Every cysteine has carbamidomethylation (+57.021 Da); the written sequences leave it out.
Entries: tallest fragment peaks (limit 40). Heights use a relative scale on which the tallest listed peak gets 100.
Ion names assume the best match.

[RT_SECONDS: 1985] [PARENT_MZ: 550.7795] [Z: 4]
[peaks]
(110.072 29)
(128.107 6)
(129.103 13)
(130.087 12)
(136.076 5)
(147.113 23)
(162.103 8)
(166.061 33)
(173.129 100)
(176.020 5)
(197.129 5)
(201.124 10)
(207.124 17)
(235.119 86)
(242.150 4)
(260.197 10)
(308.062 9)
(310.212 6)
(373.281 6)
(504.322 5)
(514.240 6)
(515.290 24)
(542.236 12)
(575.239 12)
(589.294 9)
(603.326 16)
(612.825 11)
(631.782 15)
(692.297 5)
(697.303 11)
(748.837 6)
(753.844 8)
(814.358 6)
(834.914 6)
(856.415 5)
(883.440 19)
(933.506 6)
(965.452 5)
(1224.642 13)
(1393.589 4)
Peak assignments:
- a2+, 173.129
- internal PH, 235.119
- imm H, 110.072
- y1+, 147.113
- y16++, 883.440
- internal PH-CO, 207.124
- y11+, 1224.642
- y1-H2O+, 129.103
- internal PGYSH, 542.236
- y1-NH3+, 130.087
- y11++, 612.825
- b2+, 201.124
- y2+, 260.197
- y16+++, 589.294
- y15++, 834.914
- y8+, 933.506
- y3+, 373.281
- imm Y, 136.076
- y4+, 504.322
Possible identities:
  SIPHPGYSHPGHSNDLMLIK | 0.90
Mods: none
Elemental formula: C98H150N28O28S
Calculated mass: 2199.0895 Da
Precursor error: -0.3 ppm
Bond coverage: 9 of 19
Protein: Kallikrein-5 (KLK5, Q9Y337)
Residues: 139-158
Precursor neutral mass: 2199.089 Da
Residues whose order the peaks leave open: S1-I2, P3-H4, G6-H9, P10-H12, S13-L16

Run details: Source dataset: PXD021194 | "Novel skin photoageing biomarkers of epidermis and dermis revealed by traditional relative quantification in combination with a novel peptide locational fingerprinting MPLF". The biological material was derived from Homo sapiens. Conditions of this sample: material: skin epidermis. The digest was prepared with trypsin. The instrument was Q Exactive, and the fragmentation method was HCD.